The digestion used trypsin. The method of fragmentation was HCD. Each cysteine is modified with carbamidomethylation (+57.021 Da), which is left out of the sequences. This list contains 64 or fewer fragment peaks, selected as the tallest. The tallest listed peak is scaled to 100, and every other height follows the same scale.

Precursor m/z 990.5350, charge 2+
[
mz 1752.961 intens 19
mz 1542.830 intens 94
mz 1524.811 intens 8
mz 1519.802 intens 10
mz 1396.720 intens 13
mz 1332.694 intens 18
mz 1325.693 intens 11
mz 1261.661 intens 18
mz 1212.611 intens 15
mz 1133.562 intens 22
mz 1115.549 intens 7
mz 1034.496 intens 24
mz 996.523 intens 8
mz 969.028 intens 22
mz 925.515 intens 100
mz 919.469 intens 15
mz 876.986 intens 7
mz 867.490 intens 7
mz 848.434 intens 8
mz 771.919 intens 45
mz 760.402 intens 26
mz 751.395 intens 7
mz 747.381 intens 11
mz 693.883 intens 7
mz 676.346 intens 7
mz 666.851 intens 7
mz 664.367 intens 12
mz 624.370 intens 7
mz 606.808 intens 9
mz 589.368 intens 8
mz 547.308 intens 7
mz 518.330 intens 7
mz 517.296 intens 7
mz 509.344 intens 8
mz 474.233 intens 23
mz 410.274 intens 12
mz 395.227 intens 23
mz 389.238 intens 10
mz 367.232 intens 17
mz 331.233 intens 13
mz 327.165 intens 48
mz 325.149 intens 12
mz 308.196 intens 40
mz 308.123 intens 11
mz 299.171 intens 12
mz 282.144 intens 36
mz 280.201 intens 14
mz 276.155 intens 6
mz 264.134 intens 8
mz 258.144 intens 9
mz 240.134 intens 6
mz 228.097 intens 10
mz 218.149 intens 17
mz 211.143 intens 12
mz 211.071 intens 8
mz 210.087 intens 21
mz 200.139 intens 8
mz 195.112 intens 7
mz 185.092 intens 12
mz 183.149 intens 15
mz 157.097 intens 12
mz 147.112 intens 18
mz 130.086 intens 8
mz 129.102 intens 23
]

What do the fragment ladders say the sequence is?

With a charge of 2+, the precursor at m/z 990.5350 amounts to 1979.055 Da as a neutral molecule.

The y ions, taken from the C-terminus, build up from water plus a proton (19.018):
y1 147.112: +128.094 = K
y2 218.149: +71.037 = A
y3 331.233: +113.084 = L/I
y5 547.308: +216.075 = a gap that fits D + T, or E + S (order open)
y6 676.346: +129.038 = E
y7 747.381: +71.035 = A
y8 848.434: +101.053 = T
y9 919.469: +71.035 = A
y10 1034.496: +115.027 = D
y11 1133.562: +99.066 = V
y12 1261.661: +128.099 = K
y13 1332.694: +71.033 = A
y15 1542.830: +210.136 = a gap that fits L/I + P (order open)
y17 1752.961: +210.131 = a gap that fits L/I + P (order open)
Subtracting the last y ion from MH+: 227.10 = residues left unassigned

Stepping through the b ions from the N-terminus, beginning from a proton (1.007):
b? 228.097: +227.090 = residues left unassigned
b? 325.149: +97.052 = P

Across the two ladders, b 325.149 to the complement of y 1542.830: 113.09 = L/I

Together the steps give [227.090 Da]PL[210.136 Da]AKVDATAE[216.075 Da]LAK, with each open stretch written as its mass. L = Leu or Ile.

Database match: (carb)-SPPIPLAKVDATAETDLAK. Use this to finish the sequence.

227.090: (carb)-SP, 227.091 by calculation
210.136: PL, 210.137 by calculation
216.075: TD, 216.075 by calculation
Its calculated mass is 1979.058 Da, and the precursor gives 1979.055.

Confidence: 99%
Peaks accounted for: 147.112 = y1, 218.149 = y2, 331.233 = y3, 547.308 = y5, 676.346 = y6, 747.381 = y7, 848.434 = y8, 919.469 = y9, 1034.496 = y10, 1133.562 = y11, 1261.661 = y12, 1332.694 = y13, 666.851 = y13(2+), 1542.830 = y15, 771.919 = y15(2+), 1752.961 = y17, 876.986 = y17(2+), 925.515 = y18(2+), 228.097 = b2, 325.149 = b3, 129.102 = y1-18, 130.086 = y1-17, 200.139 = y2-18, 1115.549 = y11-18, 1524.811 = y15-18, 210.087 = b2-18, 183.149 = internal-PI-28, 195.112 = internal-PP, 211.143 = internal-PI, 308.196 = internal-PPI, 410.274 = internal-PLAK, 509.344 = internal-PLAKV, 518.330 = internal-PPIPL, 589.368 = internal-PPIPLA, 624.370 = internal-PLAKVD